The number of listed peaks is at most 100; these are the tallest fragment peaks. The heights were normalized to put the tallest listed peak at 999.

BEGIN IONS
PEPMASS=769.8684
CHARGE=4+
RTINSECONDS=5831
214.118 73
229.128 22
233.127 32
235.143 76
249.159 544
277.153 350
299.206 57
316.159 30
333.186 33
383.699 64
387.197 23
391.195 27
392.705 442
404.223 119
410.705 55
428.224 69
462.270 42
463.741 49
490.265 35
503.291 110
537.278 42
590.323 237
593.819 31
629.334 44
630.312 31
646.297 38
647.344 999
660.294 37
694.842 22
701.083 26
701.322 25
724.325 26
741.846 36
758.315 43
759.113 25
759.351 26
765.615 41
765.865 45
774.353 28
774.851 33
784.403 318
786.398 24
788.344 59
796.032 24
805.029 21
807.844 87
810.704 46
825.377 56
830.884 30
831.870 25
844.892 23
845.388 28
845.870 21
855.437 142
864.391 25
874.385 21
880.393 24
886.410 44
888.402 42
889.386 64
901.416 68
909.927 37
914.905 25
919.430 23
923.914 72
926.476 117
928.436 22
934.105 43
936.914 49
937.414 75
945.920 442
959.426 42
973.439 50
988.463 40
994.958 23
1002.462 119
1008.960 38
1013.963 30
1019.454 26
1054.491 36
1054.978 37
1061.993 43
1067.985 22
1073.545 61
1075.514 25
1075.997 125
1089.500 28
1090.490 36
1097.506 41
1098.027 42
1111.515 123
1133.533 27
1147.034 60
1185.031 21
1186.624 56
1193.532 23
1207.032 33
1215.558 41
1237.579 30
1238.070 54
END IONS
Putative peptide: no reliable match

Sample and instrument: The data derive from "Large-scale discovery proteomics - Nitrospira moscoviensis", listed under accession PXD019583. Sampled organism(s): Nitrospira moscoviensis. Sample conditions: run type: fraction series; strain: M-1; genome: NZ_CP011801.1; material: cells; medium: NOB mineral salts medium with nitrite; setting: membrane bioreactor, steady state; extract: soluble protein fraction, high pH reversed-phase fractionated; fraction: high pH fraction 7. The proteins were cleaved with trypsin. The peptides were measured on Q Exactive.